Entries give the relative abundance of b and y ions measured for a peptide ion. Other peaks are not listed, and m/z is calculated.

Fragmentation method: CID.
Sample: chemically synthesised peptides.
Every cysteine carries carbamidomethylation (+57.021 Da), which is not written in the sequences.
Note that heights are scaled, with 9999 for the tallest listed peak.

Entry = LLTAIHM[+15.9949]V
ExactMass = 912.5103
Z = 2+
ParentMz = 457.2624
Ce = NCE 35
| mz | Intensity | annotation |
| ---: | ---: | ---: |
| 227.175 | 3300 | b2 |
| 265.122 | 100 | y2 |
| 328.223 | 700 | b3 |
| 344.178 | 800 | y6++ |
| 399.260 | 800 | b4 |
| 400.720 | 300 | y7++ |
| 402.181 | 800 | y3 |
| 512.344 | 400 | b5 |
| 515.265 | 1300 | y4 |
| 586.302 | 1100 | y5 |
| 649.403 | 100 | b6 |
| 687.349 | 9999 | y6 |
| 800.433 | 200 | y7 |

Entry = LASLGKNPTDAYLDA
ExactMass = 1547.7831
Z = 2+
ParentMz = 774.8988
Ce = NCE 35
| mz | Intensity | annotation |
| ---: | ---: | ---: |
| 272.160 | 400 | b3 |
| 318.166 | 900 | y3 |
| 385.245 | 500 | b4 |
| 391.232 | 100 | b8++ |
| 442.266 | 400 | b5 |
| 481.229 | 1600 | y4 |
| 499.269 | 500 | b10++ |
| 534.788 | 1200 | b11++ |
| 552.266 | 900 | y5 |
| 554.269 | 100 | y10++ |
| 570.361 | 1500 | b6 |
| 582.780 | 400 | y11++ |
| 616.320 | 6801 | b12++ |
| 639.322 | 1000 | y12++ |
| 667.293 | 1300 | y6 |
| 672.862 | 3401 | b13++ |
| 682.838 | 2199 | y13++ |
| 684.404 | 3999 | b7 |
| 718.357 | 400 | y14++ |
| 730.375 | 9999 | b14++ |
| 865.394 | 2600 | y8 |
| 882.504 | 1300 | b9 |
| 979.437 | 1500 | y9 |
| 997.531 | 2800 | b10 |
| 1068.568 | 4399 | b11 |
| 1107.532 | 500 | y10 |
| 1164.553 | 1800 | y11 |
| 1231.632 | 4699 | b12 |
| 1277.637 | 300 | y12 |
| 1344.716 | 800 | b13 |
| 1364.669 | 200 | y13 |

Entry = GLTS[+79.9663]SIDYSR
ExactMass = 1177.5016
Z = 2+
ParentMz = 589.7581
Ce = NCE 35
| mz | Intensity | annotation |
| ---: | ---: | ---: |
| 175.119 | 200 | y1 |
| 262.151 | 1700 | y2 |
| 272.160 | 600 | b3 |
| 370.682 | 200 | y6++ |
| 425.214 | 2300 | y3 |
| 439.159 | 500 | b4 |
| 504.705 | 5698 | y8++ |
| 526.191 | 500 | b5 |
| 540.241 | 9999 | y4 |
| 561.247 | 3899 | y9++ |
| 639.275 | 400 | b6 |
| 653.325 | 1600 | y5 |
| 740.357 | 900 | y6 |
| 754.302 | 800 | b7 |
| 907.356 | 900 | y7 |
| 917.365 | 600 | b8 |
| 1004.397 | 200 | b9 |
| 1008.403 | 600 | y8 |

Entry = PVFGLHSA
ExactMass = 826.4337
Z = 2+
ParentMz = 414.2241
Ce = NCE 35
| mz | Intensity | annotation |
| ---: | ---: | ---: |
| 177.087 | 500 | y2 |
| 197.128 | 3701 | b2 |
| 242.629 | 100 | y5++ |
| 314.146 | 500 | y3 |
| 326.184 | 1300 | b6++ |
| 344.197 | 600 | b3 |
| 369.700 | 1800 | b7++ |
| 401.218 | 100 | b4 |
| 427.230 | 100 | y4 |
| 484.251 | 1100 | y5 |
| 514.302 | 300 | b5 |
| 631.320 | 9999 | y6 |
| 651.361 | 800 | b6 |
| 730.388 | 800 | y7 |